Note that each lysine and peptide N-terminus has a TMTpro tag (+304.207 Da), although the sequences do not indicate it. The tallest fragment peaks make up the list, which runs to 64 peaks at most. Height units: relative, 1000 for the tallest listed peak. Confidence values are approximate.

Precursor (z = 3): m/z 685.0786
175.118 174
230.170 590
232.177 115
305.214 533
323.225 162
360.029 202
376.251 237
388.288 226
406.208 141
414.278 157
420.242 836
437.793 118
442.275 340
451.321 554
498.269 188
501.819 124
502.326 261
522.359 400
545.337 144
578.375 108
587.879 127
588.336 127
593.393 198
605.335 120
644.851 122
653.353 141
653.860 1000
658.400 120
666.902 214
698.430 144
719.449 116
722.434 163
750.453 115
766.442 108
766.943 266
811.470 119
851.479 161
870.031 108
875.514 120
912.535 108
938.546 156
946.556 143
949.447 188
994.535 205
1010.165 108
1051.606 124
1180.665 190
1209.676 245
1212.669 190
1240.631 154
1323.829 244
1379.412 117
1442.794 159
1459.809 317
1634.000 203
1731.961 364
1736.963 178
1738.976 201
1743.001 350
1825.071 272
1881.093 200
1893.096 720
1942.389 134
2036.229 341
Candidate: HKQSLEEAAK
Estimated confidence: firm
Calculated monoisotopic mass: 2052.2149 Da
Matched intensity: 22%
Backbone bonds with an ion: 9 of 9
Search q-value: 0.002
Source protein: Desmoplakin (Dsp, E9Q557)
Position in protein: 1321-1330
Precursor neutral mass: 2052.214 Da
Order not shown by the fragments: none
Assigned peaks:
mz,ion
451.321,y1 +K
522.359,y2 +A
593.393,y3 +A
722.434,y4 +E
851.479,y5 +E
1051.606,y7 +SL
442.275,b1 +H
437.793,b2^2 +K
501.819,b3^2 +Q
545.337,b4^2 +S
766.442,b8^2
946.556,y6-H2O
414.278,a1
305.214,cleaved tag

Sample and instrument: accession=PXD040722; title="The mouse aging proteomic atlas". Sample from Mus musculus. Recorded for this sample: strain: C57BL/6J; genotype: wild type; mixed in run: ages 6, 15, 24 and 30 months. Proteins were digested with trypsin. Mass spectrometer used: Orbitrap Fusion Lumos.